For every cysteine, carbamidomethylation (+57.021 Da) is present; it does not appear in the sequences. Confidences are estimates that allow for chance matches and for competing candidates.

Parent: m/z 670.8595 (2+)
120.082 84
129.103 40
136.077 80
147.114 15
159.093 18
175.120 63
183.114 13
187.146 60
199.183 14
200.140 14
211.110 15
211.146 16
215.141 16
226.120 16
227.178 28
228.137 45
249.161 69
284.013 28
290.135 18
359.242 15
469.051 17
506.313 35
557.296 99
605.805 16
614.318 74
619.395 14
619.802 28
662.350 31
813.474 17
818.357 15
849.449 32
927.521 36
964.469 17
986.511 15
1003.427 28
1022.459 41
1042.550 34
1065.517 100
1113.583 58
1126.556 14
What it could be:
#1 INADNGHLFALR | 99%
PTMs: none; Calculated monoisotopic mass: 1339.6997 Da; Precursor mass error: +3.6 ppm; Intensity explained: 48%; Bonds covered: 9 of 11
Peak identities: imm F at 120.082; y1 at 175.120; a2 at 200.140; b2-NH3 at 211.110; b2 at 228.137; y3 at 359.242; y4 at 506.313; y10^2 at 557.296; y11-NH3^2 at 605.805; y11^2 at 614.318; y5 at 619.395; p-NH3^2 at 662.350; y7 at 813.474; y8 at 927.521; b9-H2O at 964.469; y9 at 1042.550; y10 at 1113.583

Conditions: Material from Homo sapiens was analysed. MS2 fragmentation method: HCD.